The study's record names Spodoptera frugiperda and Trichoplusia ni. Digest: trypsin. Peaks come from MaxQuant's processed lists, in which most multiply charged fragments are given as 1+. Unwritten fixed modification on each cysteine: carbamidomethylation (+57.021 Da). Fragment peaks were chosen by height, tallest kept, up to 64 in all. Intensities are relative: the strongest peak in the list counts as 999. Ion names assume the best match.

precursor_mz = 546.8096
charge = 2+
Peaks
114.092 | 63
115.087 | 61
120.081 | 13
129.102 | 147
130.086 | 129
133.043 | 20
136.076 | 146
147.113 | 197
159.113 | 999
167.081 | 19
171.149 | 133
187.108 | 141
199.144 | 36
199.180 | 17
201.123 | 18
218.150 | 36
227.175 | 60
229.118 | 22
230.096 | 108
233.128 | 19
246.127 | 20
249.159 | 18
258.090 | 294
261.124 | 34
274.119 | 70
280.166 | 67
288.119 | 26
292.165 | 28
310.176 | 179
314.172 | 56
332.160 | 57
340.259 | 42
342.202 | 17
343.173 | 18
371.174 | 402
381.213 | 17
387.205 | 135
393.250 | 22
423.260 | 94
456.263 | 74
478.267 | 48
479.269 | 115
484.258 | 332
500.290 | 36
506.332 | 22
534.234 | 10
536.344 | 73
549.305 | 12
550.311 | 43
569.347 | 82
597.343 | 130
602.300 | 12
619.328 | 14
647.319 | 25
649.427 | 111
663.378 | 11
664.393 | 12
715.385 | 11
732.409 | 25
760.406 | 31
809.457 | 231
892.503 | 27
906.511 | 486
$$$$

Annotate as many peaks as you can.
147.11 is y1 +K; 310.18 is y2 +Y; 423.26 is y3 +L; 536.34 is y4 +L; 649.43 is y5 +L; 809.46 is y6 +C; 906.51 is y7 +P; 187.11 is b2 +SV; 129.10 is y1-H2O; 130.09 is y1-NH3; 292.17 is y2-H2O; 159.11 is a2; 199.18 is int LL-CO; 227.18 is int LL; 230.10 is int PC-CO; 246.13 is int CL-CO; 258.09 is int PC; 274.12 is int CL; 340.26 is int LLL; 371.17 is int PCL; 387.21 is int CLL; 484.26 is int PCLL; 500.29 is int CLLL; 597.34 is int PCLLL; 760.41 is int PCLLLY; 133.04 is Imm-C(cam); 136.08 is Imm-Y

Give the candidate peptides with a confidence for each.
SVPCLLLYK
Probability correct: 0.99

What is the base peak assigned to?
Identity of m/z 159.113: a2 - the first 2 residues (SV), charge 1+, minus CO.

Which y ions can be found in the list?
y1, y2, y3, y4, y5, y6 and y7.

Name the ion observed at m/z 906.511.
The peak at m/z 906.511 is y7: the last 7 residues (PCLLLYK), charge 1+.